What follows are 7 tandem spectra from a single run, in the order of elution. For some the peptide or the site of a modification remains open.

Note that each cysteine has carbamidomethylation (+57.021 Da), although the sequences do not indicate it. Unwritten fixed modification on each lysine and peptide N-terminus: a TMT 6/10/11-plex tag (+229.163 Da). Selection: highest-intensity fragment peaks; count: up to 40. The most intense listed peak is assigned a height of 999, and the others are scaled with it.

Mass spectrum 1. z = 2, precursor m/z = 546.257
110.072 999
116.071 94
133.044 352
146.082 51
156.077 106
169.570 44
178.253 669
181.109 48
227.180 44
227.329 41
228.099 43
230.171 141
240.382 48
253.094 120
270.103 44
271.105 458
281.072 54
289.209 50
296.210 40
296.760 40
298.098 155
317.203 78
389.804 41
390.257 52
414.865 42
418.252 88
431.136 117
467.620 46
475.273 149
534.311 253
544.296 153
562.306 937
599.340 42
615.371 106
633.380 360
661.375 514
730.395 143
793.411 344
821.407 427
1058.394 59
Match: STGSVCHD
Assignment confidence: almost certain
Marked peaks:
| m/z | ion |
|---|---|
| 110.072 | immonium H |
| 133.044 | immonium C(cam) |
| 230.171 | cleaved tag |
| 253.094 | y2-H2O |
| 270.103 | int CH-CO |
| 271.105 | y2 |
| 289.209 | a1 |
| 298.098 | int CH |
| 317.203 | b1 |
| 390.257 | a2 |
| 418.252 | b2 |
| 431.136 | y3 |
| 475.273 | b3 |
| 534.311 | a4 |
| 544.296 | b4-H2O |
| 562.306 | b4 |
| 633.380 | a5 |
| 661.375 | b5 |
| 793.411 | a6 |
| 821.407 | b6 |

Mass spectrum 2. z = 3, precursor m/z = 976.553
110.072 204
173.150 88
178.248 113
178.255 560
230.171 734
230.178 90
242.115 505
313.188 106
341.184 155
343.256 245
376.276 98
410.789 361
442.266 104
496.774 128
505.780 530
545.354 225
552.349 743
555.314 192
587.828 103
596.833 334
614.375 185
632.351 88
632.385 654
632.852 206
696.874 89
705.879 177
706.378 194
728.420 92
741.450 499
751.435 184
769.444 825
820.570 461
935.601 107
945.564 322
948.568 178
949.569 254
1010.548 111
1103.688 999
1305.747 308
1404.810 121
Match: LTTSHP(ox)QVTAELVSDPADSKK
Assignment confidence: more likely than not
Marked peaks:
| m/z | ion |
|---|---|
| 110.072 | immonium H |
| 230.171 | cleaved tag |
| 242.115 | int P(ox)Q |
| 341.184 | int P(ox)QV |
| 343.256 | b1 |
| 376.276 | y1 |
| 410.789 | y3²⁺ |
| 496.774 | b7-H2O²⁺ |
| 505.780 | b7²⁺ |
| 545.354 | b3 |
| 552.349 | y6²⁺ |
| 555.314 | b8²⁺ |
| 596.833 | b9-H2O²⁺ |
| 614.375 | b4-H2O |
| 632.351 | b10-H2O²⁺ |
| 632.385 | b4 |
| 696.874 | b11-H2O²⁺ |
| 705.879 | b11²⁺ |
| 706.378 | b11²⁺ M+1 |
| 728.420 | int PADSK |
| 741.450 | a5 |
| 751.435 | b5-H2O |
| 769.444 | b5 |
| 820.570 | y3 |
| 935.601 | y4 |
| 1010.548 | b7 |
| 1103.688 | y6 |
| 1305.747 | y8 |
| 1404.810 | y9 |

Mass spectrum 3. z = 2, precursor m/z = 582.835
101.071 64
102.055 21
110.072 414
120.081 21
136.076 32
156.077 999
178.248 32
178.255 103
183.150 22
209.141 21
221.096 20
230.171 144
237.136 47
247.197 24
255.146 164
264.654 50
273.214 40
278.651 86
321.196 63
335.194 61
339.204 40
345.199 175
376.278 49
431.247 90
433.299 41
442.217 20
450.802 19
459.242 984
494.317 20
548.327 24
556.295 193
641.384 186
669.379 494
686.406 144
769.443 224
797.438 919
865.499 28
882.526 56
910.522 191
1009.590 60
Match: DNPLQIVH
Assignment confidence: almost certain
Marked peaks:
| m/z | ion |
|---|---|
| 101.071 | immonium Q |
| 110.072 | immonium H |
| 156.077 | y1 |
| 230.171 | cleaved tag |
| 237.136 | y2-H2O |
| 255.146 | y2 |
| 339.204 | int PLQ |
| 345.199 | b1 |
| 431.247 | a2 |
| 442.217 | b2-NH3 |
| 459.242 | b2 |
| 556.295 | b3 |
| 641.384 | a4 |
| 669.379 | b4 |
| 769.443 | a5 |
| 797.438 | b5 |
| 882.526 | a6 |
| 910.522 | b6 |
| 1009.590 | b7 |

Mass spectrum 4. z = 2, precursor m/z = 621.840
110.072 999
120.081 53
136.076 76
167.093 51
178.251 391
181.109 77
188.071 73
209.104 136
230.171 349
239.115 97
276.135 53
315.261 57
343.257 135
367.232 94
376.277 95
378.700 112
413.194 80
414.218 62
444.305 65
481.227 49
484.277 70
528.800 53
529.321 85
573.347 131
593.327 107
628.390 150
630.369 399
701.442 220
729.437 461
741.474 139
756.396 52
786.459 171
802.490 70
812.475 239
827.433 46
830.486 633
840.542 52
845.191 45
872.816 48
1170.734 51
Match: ITEGVTHAW
Assignment confidence: almost certain
Marked peaks:
| m/z | ion |
|---|---|
| 110.072 | immonium H |
| 181.109 | int HA-CO |
| 209.104 | int HA |
| 230.171 | cleaved tag |
| 239.115 | int TH |
| 276.135 | y2 |
| 315.261 | a1 |
| 343.257 | b1 |
| 413.194 | y3 |
| 444.305 | b2 |
| 484.277 | b7²⁺ |
| 573.347 | b3 |
| 630.369 | b4 |
| 701.442 | a5 |
| 729.437 | b5 |
| 802.490 | a6 |
| 812.475 | b6-H2O |
| 830.486 | b6 |

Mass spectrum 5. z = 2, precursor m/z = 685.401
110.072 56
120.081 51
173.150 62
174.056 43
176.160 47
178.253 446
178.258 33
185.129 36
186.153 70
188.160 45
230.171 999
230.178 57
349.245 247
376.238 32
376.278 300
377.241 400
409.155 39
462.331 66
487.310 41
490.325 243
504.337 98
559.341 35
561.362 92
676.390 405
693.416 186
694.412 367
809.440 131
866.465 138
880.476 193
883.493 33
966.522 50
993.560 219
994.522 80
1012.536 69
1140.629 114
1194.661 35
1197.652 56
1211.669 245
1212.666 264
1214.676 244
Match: FLADW(kyn)QK
Assignment confidence: highly likely
Marked peaks:
| m/z | ion |
|---|---|
| 120.081 | immonium F |
| 185.129 | int LA |
| 230.171 | cleaved tag |
| 349.245 | a1 |
| 376.278 | y1 |
| 377.241 | b1 |
| 462.331 | a2 |
| 487.310 | y2-NH3 |
| 490.325 | b2 |
| 504.337 | y2 |
| 561.362 | b3 |
| 676.390 | b4 |
| 694.412 | y3 |
| 809.440 | y4 |
| 866.465 | b5 |
| 880.476 | y5 |
| 993.560 | y6 |
| 994.522 | b6 |

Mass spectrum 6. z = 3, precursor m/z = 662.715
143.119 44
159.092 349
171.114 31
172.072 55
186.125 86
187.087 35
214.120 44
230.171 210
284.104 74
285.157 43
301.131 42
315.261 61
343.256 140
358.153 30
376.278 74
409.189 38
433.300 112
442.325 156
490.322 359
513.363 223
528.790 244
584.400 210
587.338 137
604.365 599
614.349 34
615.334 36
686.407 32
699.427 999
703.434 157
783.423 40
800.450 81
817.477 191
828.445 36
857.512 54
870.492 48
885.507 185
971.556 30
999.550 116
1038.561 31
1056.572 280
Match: IVAADWNGLNVNGGK
Assignment confidence: almost certain
Marked peaks:
| m/z | ion |
|---|---|
| 143.119 | int VA-CO |
| 159.092 | immonium W |
| 171.114 | int VA |
| 172.072 | int NG |
| 186.125 | int NV-CO |
| 214.120 | int NV |
| 230.171 | cleaved tag |
| 285.157 | int NGL |
| 301.131 | int WN |
| 315.261 | a1 |
| 343.256 | b1 |
| 358.153 | int WNG |
| 376.278 | y1 |
| 433.300 | y2 |
| 442.325 | b2 |
| 490.322 | y3 |
| 513.363 | b3 |
| 584.400 | b4 |
| 587.338 | y4-NH3 |
| 604.365 | y4 |
| 686.407 | y5-NH3 |
| 699.427 | b5 |
| 703.434 | y5 |
| 800.450 | y6-NH3 |
| 817.477 | y6 |
| 857.512 | a6 |
| 885.507 | b6 |
| 971.556 | a7 |
| 999.550 | b7 |
| 1038.561 | b8-H2O |
| 1056.572 | b8 |

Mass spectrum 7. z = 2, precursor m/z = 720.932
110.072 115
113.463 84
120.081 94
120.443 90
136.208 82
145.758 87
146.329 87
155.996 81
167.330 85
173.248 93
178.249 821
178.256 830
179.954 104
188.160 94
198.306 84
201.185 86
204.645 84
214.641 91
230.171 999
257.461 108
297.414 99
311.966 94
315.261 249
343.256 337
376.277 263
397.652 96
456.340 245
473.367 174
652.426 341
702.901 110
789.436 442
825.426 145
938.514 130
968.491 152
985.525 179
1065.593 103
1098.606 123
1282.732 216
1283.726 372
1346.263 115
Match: IIW(diox)DYIK
Assignment confidence: highly likely
Marked peaks:
| m/z | ion |
|---|---|
| 230.171 | cleaved tag |
| 315.261 | a1 |
| 343.256 | b1 |
| 376.277 | y1 |
| 456.340 | b2 |
| 652.426 | y3 |
| 789.436 | b4 |
| 968.491 | y5-NH3 |
| 985.525 | y5 |
| 1065.593 | b6 |
| 1098.606 | y6 |

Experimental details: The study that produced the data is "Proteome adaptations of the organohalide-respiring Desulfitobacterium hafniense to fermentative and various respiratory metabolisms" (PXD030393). Sample: Desulfitobacterium hafniense DCB-2. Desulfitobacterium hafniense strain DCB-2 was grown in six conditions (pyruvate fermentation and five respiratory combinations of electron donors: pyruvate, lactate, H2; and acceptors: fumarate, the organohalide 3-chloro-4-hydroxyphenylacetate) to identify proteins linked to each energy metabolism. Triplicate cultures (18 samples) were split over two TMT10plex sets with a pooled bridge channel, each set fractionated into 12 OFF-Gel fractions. The protease used was trypsin. MS2 spectra: HCD, acquired on Orbitrap Fusion Lumos.